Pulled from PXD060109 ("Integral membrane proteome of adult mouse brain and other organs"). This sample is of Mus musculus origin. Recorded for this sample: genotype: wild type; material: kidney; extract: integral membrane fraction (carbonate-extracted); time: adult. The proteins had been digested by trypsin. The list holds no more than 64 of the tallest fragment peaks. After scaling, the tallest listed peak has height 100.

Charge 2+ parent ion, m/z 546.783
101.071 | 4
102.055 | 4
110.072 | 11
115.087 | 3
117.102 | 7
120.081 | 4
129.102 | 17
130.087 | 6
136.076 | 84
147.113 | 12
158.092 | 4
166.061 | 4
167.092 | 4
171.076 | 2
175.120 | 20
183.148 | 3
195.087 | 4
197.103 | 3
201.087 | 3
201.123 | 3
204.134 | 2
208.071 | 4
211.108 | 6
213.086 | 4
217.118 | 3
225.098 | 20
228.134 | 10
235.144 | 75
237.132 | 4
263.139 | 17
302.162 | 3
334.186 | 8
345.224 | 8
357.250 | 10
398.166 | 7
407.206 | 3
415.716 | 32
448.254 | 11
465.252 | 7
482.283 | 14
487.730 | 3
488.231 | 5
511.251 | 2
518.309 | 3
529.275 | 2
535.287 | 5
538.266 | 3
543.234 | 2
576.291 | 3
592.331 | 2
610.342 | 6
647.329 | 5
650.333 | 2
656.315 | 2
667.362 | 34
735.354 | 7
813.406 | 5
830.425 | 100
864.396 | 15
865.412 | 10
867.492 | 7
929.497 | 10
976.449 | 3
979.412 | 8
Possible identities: {"YVYGQHGIR": "high, 99%"}
Elemental formula: C50H73N15O13
Share of listed intensity explained: 66%
Taxon: Mus musculus
Order taken from the database: G7-I8
Assignments: 101.071: immonium Q, 110.072: immonium H, 136.076: immonium Y, 158.092: y(1)-NH3, 167.092: int. HG-CO, 175.120: y(1), 195.087: int. HG, 235.144: a(2), 263.139: b(2), 334.186: y(6)++, 345.224: y(3), 407.206: y(7)-NH3++, 415.716: y(7)++, 465.252: y(8)++, 482.283: y(4), 538.266: prec-NH3++, 610.342: y(5), 650.333: y(6)-NH3, 667.362: y(6), 813.406: y(7)-NH3, 830.425: y(7), 929.497: y(8)